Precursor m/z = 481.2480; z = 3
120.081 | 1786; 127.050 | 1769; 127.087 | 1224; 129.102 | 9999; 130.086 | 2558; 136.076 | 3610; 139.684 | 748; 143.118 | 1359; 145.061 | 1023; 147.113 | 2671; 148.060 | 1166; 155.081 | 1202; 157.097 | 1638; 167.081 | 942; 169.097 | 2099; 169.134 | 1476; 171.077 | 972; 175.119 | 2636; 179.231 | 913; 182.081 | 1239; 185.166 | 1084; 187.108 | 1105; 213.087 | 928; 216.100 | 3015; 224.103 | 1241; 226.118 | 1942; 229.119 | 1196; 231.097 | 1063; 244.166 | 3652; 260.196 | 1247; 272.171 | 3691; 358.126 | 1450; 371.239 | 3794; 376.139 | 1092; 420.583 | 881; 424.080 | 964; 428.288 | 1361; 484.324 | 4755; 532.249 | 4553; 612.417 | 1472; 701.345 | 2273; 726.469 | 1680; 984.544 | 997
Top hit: DGPSTEENKIVPR
Estimated confidence: 99%
PTMs: none
Elemental formula: C60H100N18O23
Matched intensity: 21%
Bonds covered: 6 of 12
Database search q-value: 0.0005
Specificity: one end was not made by the enzyme
Stretches of unproven order: D1-T5, E6-N8
Assignments:
145.06  a2
175.12  y1
272.17  y2
371.24  y3
484.32  y4
612.42  y5
984.54  y8

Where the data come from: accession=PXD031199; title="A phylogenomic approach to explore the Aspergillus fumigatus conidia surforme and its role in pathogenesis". The sample: material: conidial surface peptides (trypsin shaving); medium: potato dextrose agar. Digested with trypsin. Data acquired on Q Exactive HF.